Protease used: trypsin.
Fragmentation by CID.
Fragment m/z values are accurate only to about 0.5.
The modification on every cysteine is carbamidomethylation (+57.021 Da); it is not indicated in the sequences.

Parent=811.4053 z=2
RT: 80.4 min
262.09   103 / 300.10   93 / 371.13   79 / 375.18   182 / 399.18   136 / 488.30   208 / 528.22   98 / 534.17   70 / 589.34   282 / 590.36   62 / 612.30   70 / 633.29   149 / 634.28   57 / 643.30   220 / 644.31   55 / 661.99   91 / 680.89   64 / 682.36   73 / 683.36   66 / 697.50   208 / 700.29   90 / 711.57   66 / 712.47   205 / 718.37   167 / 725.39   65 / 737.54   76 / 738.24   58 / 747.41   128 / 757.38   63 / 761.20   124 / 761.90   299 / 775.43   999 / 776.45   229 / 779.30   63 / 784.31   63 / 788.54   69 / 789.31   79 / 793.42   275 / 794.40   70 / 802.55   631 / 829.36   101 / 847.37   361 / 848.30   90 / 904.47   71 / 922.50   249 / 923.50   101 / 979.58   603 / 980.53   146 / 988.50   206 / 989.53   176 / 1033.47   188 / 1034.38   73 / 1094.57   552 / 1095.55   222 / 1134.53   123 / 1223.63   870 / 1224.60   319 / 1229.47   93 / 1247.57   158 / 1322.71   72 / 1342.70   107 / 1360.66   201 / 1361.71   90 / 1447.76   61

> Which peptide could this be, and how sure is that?
LDAVEDGFGETLLSR (prob. 99%)

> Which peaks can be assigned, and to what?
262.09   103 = y(2) / 300.10   93 = b(3) / 371.13   79 = a(4) / 375.18   182 = y(3) / 399.18   136 = b(4) / 488.30   208 = y(4) / 528.22   98 = b(5) / 534.17   70 = ? / 589.34   282 = y(5) / 590.36   62 = y(5) M+1 / 612.30   70 = y(11)^2+ / 633.29   149 = ? / 634.28   57 = ? / 643.30   220 = b(6) / 644.31   55 = b(6) M+1 / 661.99   91 = y(12)^2+ / 680.89   64 = ? / 682.36   73 = b(7)-18 / 683.36   66 = ? / 697.50   208 = y(13)^2+ / 700.29   90 = b(7) / 711.57   66 = ? / 712.47   205 = ? / 718.37   167 = y(6) / 725.39   65 = ? / 737.54   76 = ? / 738.24   58 = ? / 747.41   128 = ? / 757.38   63 = y(7)-18 / 761.20   124 = ? / 761.90   299 = ? / 775.43   999 = y(7) / 776.45   229 = y(7) M+1 / 779.30   63 = ? / 784.31   63 = ? / 788.54   69 = ? / 789.31   79 = ? / 793.42   275 = ? / 794.40   70 = ? / 802.55   631 = precursor-18^2+ / 829.36   101 = b(8)-18 / 847.37   361 = b(8) / 848.30   90 = b(8) M+1 / 904.47   71 = ? / 922.50   249 = y(8) / 923.50   101 = y(8) M+1 / 979.58   603 = y(9) / 980.53   146 = y(9) M+1 / 988.50   206 = ? / 989.53   176 = ? / 1033.47   188 = b(10) / 1034.38   73 = b(10) M+1 / 1094.57   552 = y(10) / 1095.55   222 = y(10) M+1 / 1134.53   123 = b(11) / 1223.63   870 = y(11) / 1224.60   319 = y(11) M+1 / 1229.47   93 = b(12)-18 / 1247.57   158 = b(12) / 1322.71   72 = y(12) / 1342.70   107 = b(13)-18 / 1360.66   201 = b(13) / 1361.71   90 = b(13) M+1 / 1447.76   61 = b(14)

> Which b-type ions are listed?
b3, b4, b5, b6, b7, b8, b10, b11, b12, b13 and b14.

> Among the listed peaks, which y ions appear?
y2, y3, y4, y5, y6, y7, y8, y9, y10, y11, y12 and y13.

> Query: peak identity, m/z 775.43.
The peak at m/z 775.43 is y(7): the last 7 residues (GETLLSR), charge 1+.

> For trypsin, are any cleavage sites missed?
Zero.